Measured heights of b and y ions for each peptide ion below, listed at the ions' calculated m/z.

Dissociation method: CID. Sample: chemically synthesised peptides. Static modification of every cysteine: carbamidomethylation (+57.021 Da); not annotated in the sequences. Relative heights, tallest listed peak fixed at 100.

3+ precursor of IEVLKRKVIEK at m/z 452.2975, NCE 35
243.134	20	b2
386.756	5	y6++
389.239	5	y3
434.292	25	b7++
483.827	15	b8++
488.308	10	y4
507.345	35	y8++
540.369	15	b9++
556.879	100	y9++
583.381	15	b5
604.890	35	b10++
621.401	100	y10++

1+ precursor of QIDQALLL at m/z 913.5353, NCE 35
357.177	4	b3
485.235	3	b4
556.273	8	b5
669.357	39	b6
672.393	4	y6
782.441	100	b7
785.477	1	y7

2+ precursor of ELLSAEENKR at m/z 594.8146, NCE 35
243.134	21	b2
338.175	8	y5++
356.218	4	b3
373.693	8	y6++
417.257	54	y3
473.751	96	y8++
530.293	29	y9++
546.299	29	y4
675.342	46	y5
746.379	50	y6
833.411	100	y7
946.495	33	y8

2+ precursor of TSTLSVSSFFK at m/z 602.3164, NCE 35
189.087	5	b2
290.135	5	b3
294.181	5	y2
357.695	3	y6++
403.219	11	b4
441.250	8	y3
490.251	16	b5
508.277	18	y9++
528.282	32	y4
589.319	8	b6
615.314	53	y5
676.351	5	b7
714.382	39	y6
801.414	100	y7
914.498	29	y8
1015.546	42	y9
1057.520	5	b10

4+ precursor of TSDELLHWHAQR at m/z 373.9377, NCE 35
175.119	3	y1
189.087	6	b2
278.809	3	y6+++
316.503	1	y7+++
349.180	7	y5++
354.198	3	y8+++
397.212	5	y9+++
417.710	13	y6++
435.555	100	y10+++
464.565	100	y11+++
474.252	6	y7++
530.794	13	y8++
546.241	2	b5
595.315	4	y9++
595.783	5	b10++
652.828	1	y10++

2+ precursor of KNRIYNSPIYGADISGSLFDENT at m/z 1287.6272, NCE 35
478.178	2	y4
512.330	3	b4
625.246	6	y5
675.394	8	b5
689.367	2	b12++
738.330	4	y6
746.881	1	b13++
789.437	16	b6
803.423	4	b14++
825.362	4	y7
846.939	10	b15++
875.450	2	b16++
876.469	16	b7
882.384	6	y8
918.966	5	b17++
969.416	15	y9
973.521	4	b8
975.508	11	b18++
1049.042	18	b19++
1082.500	24	y10
1086.605	49	b9
1106.555	100	b20++
1166.558	4	y21++
1171.077	29	b21++
1197.527	7	y11
1223.580	10	y22++
1228.098	41	b22++
1249.669	62	b10
1268.564	3	y12
1306.690	12	b11
1325.586	11	y13
1377.727	32	b12
1488.649	21	y14
1492.754	100	b13
1601.733	2	y15
1605.838	38	b14
1692.870	10	b15
1698.786	16	y16
1749.892	12	b16
1785.818	9	y17
1836.924	7	b17
1899.861	3	y18
1950.008	6	b18

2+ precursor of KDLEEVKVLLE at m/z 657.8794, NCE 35
244.129	10	b2
261.145	26	y2
357.213	8	b3
357.687	4	b6++
374.229	5	y3
471.269	8	b8++
473.297	5	y4
486.256	14	b4
527.811	26	b9++
536.318	1	y9++
584.353	46	b10++
593.832	9	y10++
601.392	28	y5
615.298	24	b5
700.460	23	y6
714.367	100	b6
829.503	22	y7
842.462	31	b7
941.530	40	b8
958.546	16	y8
1054.614	64	b9
1071.630	21	y9
1167.698	9	b10
1186.656	35	y10

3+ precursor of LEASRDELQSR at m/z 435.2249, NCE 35
243.134	12	b2
390.210	2	y3
401.203	1	b4
495.752	3	y8++
521.762	1	b9++
531.270	100	y9++
595.792	19	y10++

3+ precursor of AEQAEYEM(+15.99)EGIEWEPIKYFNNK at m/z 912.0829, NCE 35
329.146	4	b3
400.183	4	b4
407.216	2	y6++
512.285	9	y8++
522.267	1	y4
529.225	8	b5
576.806	5	y9++
669.846	8	y10++
685.330	3	y5
692.289	8	b6
734.367	16	y11++
790.909	4	y12++
813.425	4	y6
819.420	21	y13++
821.331	6	b7
883.941	17	y14++
957.459	26	y15++
968.367	3	b8
1021.980	53	y16++
1023.562	11	y8
1025.459	1	b17++
1097.409	5	b9
1103.512	100	y17++
1152.605	1	y9
1154.431	1	b10
1168.033	60	y18++
1180.525	2	b19++
1203.552	79	y19++
1237.547	3	b20++
1267.515	22	b11
1294.568	1	b21++
1396.557	4	b12
1582.637	2	b13
1711.679	2	b14

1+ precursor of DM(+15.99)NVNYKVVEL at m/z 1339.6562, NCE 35
459.281	1	y4
476.181	9	b4
587.376	17	y5
590.224	4	b5
750.440	14	y6
753.287	53	b6
864.483	22	y7
881.382	13	b7
963.551	16	y8
980.451	100	b8
1077.594	8	y9
1079.519	89	b9
1208.562	69	b10
1224.629	57	y10

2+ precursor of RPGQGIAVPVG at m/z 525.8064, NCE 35
254.161	2	b2
272.160	61	y3
371.229	4	y4
390.230	6	b8++
439.241	21	b4
488.290	42	b10++
609.347	2	b6
680.384	4	b7
779.452	100	b8

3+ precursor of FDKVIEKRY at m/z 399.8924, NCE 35
182.081	2	y1
233.642	4	y3++
263.103	9	b2
298.164	2	y4++
338.182	5	y2
354.706	7	y5++
391.198	3	b3
404.240	2	y6++
466.277	15	y3
468.287	50	y7++
490.266	7	b4
508.798	4	b8++
525.801	100	y8++
595.320	12	y4
603.350	2	b5
708.404	6	y5
732.393	2	b6
807.472	4	y6

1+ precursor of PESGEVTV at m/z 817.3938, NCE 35
314.135	10	b3
371.156	5	b4
500.199	48	b5
591.298	9	y6
599.267	100	b6
700.315	43	b7
720.341	1	y7

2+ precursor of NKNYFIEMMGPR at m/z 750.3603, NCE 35
243.145	9	b2
272.172	4	y2
329.193	15	y3
357.188	11	b3
417.204	2	y7++
460.234	10	y4
520.251	13	b4
591.274	27	y5
614.778	5	b10++
629.291	2	y10++
663.305	1	b11++
667.320	12	b5
693.339	20	y11++
720.317	55	y6
780.404	16	b6
833.401	51	y7
909.446	12	b7
980.469	80	y8
1040.487	5	b8
1143.533	82	y9
1171.527	13	b9
1228.549	4	b10
1257.575	100	y10
1325.602	1	b11